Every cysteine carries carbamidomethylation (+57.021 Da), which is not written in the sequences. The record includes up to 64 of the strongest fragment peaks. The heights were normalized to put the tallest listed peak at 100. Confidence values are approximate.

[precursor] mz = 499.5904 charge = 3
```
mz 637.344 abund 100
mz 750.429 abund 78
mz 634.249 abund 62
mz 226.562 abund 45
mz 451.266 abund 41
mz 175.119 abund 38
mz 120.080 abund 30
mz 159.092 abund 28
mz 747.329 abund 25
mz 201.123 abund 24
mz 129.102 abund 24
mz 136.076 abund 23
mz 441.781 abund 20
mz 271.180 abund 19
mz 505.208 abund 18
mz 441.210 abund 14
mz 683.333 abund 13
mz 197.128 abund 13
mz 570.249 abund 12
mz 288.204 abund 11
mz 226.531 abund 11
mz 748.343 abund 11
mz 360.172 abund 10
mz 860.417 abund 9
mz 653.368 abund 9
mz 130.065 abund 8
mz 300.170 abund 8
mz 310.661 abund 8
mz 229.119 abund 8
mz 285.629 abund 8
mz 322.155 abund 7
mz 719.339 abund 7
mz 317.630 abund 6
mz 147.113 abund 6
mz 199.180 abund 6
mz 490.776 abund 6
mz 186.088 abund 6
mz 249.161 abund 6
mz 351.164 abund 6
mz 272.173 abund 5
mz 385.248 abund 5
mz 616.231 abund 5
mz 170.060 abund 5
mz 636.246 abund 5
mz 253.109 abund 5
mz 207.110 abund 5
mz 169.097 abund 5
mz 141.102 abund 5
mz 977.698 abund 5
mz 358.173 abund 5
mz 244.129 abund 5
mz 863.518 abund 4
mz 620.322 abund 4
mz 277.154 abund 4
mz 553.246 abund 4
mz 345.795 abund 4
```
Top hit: KDGGM[Oxidation]EIIWYLR - low; else KDGGM[Oxidation]EIIWYIR - low
Mass alone cannot separate the I and L versions.
Peaks accounted for, assuming the first: {"imm Y": 136.076, "imm W": 159.092, "y1": 175.119, "b2": 244.129, "internal YL-28": 249.161, "b5^2": 253.109, "y2-17": 271.180, "internal IW-28": 272.173, "internal YL": 277.154, "y2": 288.204, "internal IW": 300.170, "y4-17^2": 310.661, "b6^2": 317.630, "b4": 358.173, "b5-64": 441.210, "y3": 451.266, "b5": 505.208, "b6-64": 570.249, "y4-17": 620.322, "b6": 634.249, "y4": 637.344, "b7-64": 683.333, "a7": 719.339, "b7": 747.329, "y5": 750.429, "b8": 860.417, "y6": 863.518}

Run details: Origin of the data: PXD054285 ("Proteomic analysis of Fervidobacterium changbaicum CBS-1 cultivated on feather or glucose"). Species sampled: Fervidobacterium changbaicum. Experimental condition: strain: CBS-1; genome: CP026721. Proteins were digested with trypsin. Mass spectrometer: Orbitrap Exploris 480.